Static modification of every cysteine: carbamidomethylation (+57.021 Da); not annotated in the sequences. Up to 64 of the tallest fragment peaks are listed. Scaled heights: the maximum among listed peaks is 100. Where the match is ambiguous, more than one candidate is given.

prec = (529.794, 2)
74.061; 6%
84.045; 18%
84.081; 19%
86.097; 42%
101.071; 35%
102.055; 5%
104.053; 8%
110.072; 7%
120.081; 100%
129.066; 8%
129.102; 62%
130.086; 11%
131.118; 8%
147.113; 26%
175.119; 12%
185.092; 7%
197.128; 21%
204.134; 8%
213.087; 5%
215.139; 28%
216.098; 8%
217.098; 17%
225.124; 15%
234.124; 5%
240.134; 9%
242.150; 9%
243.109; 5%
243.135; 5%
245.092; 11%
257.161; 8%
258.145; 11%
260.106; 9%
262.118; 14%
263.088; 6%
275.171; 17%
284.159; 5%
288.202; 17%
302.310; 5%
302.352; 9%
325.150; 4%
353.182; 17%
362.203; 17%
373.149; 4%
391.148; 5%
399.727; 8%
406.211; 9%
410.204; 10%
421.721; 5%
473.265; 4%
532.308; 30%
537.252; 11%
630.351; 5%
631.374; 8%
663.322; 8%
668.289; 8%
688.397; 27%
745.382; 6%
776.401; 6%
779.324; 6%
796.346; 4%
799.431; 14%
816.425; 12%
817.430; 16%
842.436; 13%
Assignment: ELQGVGLSAGK 0.99
Calculated monoisotopic mass: 1057.5768 Da | Explained intensity: 51% | Stretches of unproven order: E1-L2, G6-L7
Ions assigned: [(129.102, "y1-18"), (86.097, "imm L/I"), (101.071, "imm Q"), (532.308, "y6"), (215.139, "a2"), (688.397, "y8"), (147.113, "y1"), (84.081, "imm K-17"), (84.045, "imm E-18"), (353.182, "b3-18"), (362.203, "y4"), (275.171, "y3"), (225.124, "b2-18"), (799.431, "y9-17"), (130.086, "y1-17"), (258.145, "y3-17"), (410.204, "b4-18"), (257.161, "y3-18"), (204.134, "y2"), (216.098, "int SAG"), (399.727, "y9-18^2+"), (631.374, "y7"), (243.135, "b2"), (102.055, "a1")]
Probably mixed in: FNQMMMQK [z=2] - b2 262.118, y3 406.211, y4 537.252, y5 668.289, y6 796.346

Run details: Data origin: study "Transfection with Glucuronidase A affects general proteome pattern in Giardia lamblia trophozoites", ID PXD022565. The material is from Giardia duodenalis assemblage B. The protease here was trypsin. The peptide ions were fragmented by HCD; the mass spectrometer was Q Exactive HF.